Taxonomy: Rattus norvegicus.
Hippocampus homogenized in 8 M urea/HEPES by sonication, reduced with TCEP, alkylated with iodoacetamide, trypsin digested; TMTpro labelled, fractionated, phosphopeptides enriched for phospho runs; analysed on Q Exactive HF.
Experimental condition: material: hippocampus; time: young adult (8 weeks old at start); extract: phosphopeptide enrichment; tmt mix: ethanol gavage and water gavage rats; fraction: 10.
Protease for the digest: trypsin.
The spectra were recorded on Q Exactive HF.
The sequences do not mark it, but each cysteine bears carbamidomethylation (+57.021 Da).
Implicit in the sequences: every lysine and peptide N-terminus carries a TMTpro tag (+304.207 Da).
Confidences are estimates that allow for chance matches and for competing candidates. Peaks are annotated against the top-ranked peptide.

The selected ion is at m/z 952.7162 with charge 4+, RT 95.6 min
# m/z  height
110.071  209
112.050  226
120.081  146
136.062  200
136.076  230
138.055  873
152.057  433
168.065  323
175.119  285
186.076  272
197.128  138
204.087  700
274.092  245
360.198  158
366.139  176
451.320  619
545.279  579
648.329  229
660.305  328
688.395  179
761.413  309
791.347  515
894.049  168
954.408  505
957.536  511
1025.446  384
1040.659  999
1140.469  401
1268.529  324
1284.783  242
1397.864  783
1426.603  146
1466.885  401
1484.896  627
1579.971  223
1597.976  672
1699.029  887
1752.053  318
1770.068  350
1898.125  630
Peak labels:
b4: 1040.659
b10: 1699.029
b7: 1397.864
b9: 1597.976
b12: 1898.125
b8: 1484.896
y5: 545.279
y7: 791.347
y8: 954.408
b8-H2O: 1466.885
y10: 1140.469
y9: 1025.446
b11: 1770.068
y6: 660.305
y11: 1268.529
b11-H2O: 1752.053
y1: 175.119
b6: 1284.783
Imm-Y: 136.076
b9-H2O: 1579.971
y3: 360.198
y13: 1426.603
Imm-F: 120.081
Best hit: TTTKPFISITAQSS[+79.9663]TESAQDAYMDGQGQR (0.45) / TTTKPFISITAQS[+79.9663]STESAQDAYMDGQGQR (0.30) / TTTKPFISITAQSST[+79.9663]ESAQDAYMDGQGQR (0.15)
Protein's organism: Rattus norvegicus